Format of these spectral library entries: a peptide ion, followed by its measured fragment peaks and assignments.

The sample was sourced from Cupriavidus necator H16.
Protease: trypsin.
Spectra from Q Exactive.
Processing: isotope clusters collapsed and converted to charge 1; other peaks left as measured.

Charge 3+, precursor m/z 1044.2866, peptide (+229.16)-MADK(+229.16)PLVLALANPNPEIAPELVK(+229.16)
120.08(2)
158.09(2)
167.08(3)
169.10(2) int. AP
173.15(2)
175.12(4)
184.11(3) int. NP-CO
186.15(2)
195.08(3)
199.11(5) int. PE-CO
212.10(14) int. NP
227.10(15) int. PE
230.15(2)
230.17(18) intact tag
240.14(3)
292.09(3)
339.21(2)
340.19(13) int. PEI
361.21(2) b1
376.28(21) y1
411.23(9) int. PEIA
421.17(2)
432.25(2) b2
438.20(6) int. PNPE
475.35(10) y2
547.28(15) b3
551.28(2) int. PNPEI
588.43(12) y3
667.47(2) int. K(+229.16)PLV
717.48(2) y4
814.53(65) y5
849.53(3)
851.59(3)
876.54(2) a4
885.56(27) y6
904.54(14) b4
998.65(9) y7
1035.70(2)
1058.60(2) b16-NH3++
1086.68(8) a6
1114.67(23) b6
1127.69(3) y8
1149.75(3)
1185.75(12) a7
1213.74(44) b7
1224.74(30) y9
1298.83(5) a8
1326.83(63) b8
1338.78(2) y10
1349.74(2)
1369.87(4) a9
1397.86(100) b9
1435.84(9) y11
1482.96(4) a10
1510.95(57) b10
1581.98(41) b11
1599.00(2)
1651.00(3)
1668.03(4) a12
1696.03(40) b12
1793.07(4) b13
1890.09(4) b14-NH3
1907.12(2) b14
2087.11(9)
ID confidence: confident